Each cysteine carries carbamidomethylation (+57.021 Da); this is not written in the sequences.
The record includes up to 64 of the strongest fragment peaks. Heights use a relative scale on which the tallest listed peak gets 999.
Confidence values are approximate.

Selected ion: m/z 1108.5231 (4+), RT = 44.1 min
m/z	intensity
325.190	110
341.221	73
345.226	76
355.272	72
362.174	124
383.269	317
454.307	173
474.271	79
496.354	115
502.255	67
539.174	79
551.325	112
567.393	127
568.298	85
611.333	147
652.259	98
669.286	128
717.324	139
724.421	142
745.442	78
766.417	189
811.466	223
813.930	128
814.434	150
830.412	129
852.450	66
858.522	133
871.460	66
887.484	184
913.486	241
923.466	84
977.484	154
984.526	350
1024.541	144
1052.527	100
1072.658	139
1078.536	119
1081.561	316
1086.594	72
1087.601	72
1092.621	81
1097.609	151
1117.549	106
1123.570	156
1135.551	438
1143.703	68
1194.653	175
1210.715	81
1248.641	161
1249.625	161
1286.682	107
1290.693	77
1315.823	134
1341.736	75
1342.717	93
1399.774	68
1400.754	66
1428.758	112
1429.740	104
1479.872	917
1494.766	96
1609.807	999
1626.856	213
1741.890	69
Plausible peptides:
1. DDNPNLPPFQRPEAEAM(+15.99)CTSFQENPTSFLGHYLHEVAR	90%
Modifications: oxidation on M17 | Elemental formula: C193H284N54O63S2 | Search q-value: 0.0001 | Protein match: Albumin (Alb, P02770) | Position in protein: 131-168 | Species: Rattus norvegicus | Neutral mass: 4430.063 Da | Order taken from the database: D1-L6, P7-N24, P25-T26, V36-R38
What each peak is:
- 325.19: internal PNL
- 345.23: y3
- 474.27: y4
- 539.17: b5-NH3
- 611.33: y5
- 652.26: b6-NH3
- 669.29: b6
- 724.42: y6
- 813.93: y14++
- 814.43: y14++ M+1
- 887.48: y7
- 1024.54: y8
- 1081.56: y9
- 1194.65: y10
- 1341.74: y11
- 1428.76: y12
- 1609.81: y14-NH3
- 1626.86: y14

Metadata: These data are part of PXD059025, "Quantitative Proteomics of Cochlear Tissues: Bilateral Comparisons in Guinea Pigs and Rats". Species in the dataset: Rattus norvegicus and Cavia porcellus. Experimental condition: run type: fraction series; material: cochlea (whole tissue); health: healthy; extract: SDS-PAGE in-gel trypsin digest; fraction: gel slice 4. Digestion enzyme: trypsin. The peptide ions were fragmented by HCD; the mass spectrometer was Q Exactive.